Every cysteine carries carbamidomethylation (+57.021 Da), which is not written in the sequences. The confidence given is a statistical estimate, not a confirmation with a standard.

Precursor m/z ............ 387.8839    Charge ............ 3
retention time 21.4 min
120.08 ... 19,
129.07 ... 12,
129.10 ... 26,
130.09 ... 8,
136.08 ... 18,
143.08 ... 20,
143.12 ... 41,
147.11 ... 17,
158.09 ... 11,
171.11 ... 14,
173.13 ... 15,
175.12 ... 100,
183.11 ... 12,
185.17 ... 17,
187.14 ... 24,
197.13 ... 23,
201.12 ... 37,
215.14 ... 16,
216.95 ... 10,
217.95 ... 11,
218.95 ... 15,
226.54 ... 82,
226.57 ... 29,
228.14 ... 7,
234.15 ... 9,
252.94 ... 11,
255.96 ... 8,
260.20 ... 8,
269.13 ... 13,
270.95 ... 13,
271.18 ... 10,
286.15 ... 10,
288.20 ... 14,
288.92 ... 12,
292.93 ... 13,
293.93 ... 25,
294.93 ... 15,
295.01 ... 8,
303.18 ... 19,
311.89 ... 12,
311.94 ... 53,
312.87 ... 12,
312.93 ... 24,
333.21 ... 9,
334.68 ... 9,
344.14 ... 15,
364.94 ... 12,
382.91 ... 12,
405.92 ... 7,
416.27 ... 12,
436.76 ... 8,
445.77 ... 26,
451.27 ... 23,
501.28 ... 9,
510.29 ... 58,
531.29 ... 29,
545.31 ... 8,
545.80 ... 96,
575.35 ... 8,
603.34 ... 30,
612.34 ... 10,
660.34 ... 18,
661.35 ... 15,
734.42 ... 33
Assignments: 175.12 -> y1 +R; 288.20 -> y2 +I; 451.27 -> y3 +Y; 734.42 -> y6 +PSV; 445.77 -> y7++ +R; 510.29 -> y8++ +E; 545.80 -> y9++ +A; 143.08 -> b2 +AA; 158.09 -> y1-NH3; 271.18 -> y2-NH3; 436.76 -> y7-H2O++; 501.28 -> y8-H2O++; 136.08 -> Y immonium
Best candidate: AAERPSVYIR (99%)
Elemental formula: C51H84N16O15; Intensity explained: 32%; Bond coverage: 7 of 9; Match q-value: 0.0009; Order taken from the database: P5-V7

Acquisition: The sample was prepared from Fomitopsis pinicola. The proteins were cleaved with trypsin. The spectra were recorded on Orbitrap Exploris 480.